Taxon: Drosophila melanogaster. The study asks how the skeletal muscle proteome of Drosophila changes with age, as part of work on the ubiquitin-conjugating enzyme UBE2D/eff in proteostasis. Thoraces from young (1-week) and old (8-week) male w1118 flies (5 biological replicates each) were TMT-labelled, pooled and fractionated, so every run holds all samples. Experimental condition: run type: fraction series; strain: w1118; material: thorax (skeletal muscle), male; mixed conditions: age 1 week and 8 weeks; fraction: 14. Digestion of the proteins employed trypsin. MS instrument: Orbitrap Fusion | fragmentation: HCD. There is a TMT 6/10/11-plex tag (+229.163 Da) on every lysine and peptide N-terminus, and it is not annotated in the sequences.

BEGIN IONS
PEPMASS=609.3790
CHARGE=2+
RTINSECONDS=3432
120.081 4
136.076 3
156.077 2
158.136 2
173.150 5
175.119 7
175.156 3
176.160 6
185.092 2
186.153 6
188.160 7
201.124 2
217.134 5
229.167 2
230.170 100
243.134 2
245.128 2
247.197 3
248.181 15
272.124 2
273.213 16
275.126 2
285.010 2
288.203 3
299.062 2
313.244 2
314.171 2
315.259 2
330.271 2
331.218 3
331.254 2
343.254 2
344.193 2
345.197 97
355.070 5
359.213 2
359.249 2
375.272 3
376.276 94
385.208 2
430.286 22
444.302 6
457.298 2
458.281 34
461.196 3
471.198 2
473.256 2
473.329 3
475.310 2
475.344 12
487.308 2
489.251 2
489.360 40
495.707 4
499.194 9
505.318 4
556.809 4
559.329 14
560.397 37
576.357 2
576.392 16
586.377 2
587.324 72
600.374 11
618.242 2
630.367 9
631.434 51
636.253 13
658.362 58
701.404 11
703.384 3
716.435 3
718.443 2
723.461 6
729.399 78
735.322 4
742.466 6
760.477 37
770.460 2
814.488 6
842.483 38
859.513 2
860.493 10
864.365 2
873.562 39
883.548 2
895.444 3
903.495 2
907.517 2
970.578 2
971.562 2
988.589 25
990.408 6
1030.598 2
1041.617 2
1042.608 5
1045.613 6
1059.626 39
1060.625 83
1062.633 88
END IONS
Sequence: DIEAALK
ID confidence: high
Other contenders: none found
Modified residues: only the fixed ones | Explained intensity: 63% | Bond coverage: 6 of 6 | Protein: Embryonic polarity protein dorsal (dl, P15330) | Position in protein: 154-160 | Species: Drosophila melanogaster | Observed mass: 1216.743 Da | Stretches of unproven order: none
Assignments:
tag ion 230.170
internal-IE 243.134
internal-EAA 272.124
internal-IEA 314.171
b1 345.197
y1-NH3 359.249
y1 376.276
internal-IEAA 385.208
a2 430.286
b2 458.281
y2 489.360
a3 559.329
y3 560.397
b3 587.324
p-H2O^2 600.374
a4 630.367
y4 631.434
b4 658.362
a5 701.404
b5 729.399
y5-H2O 742.466
y5 760.477
a6 814.488
b6 842.483
y6 873.562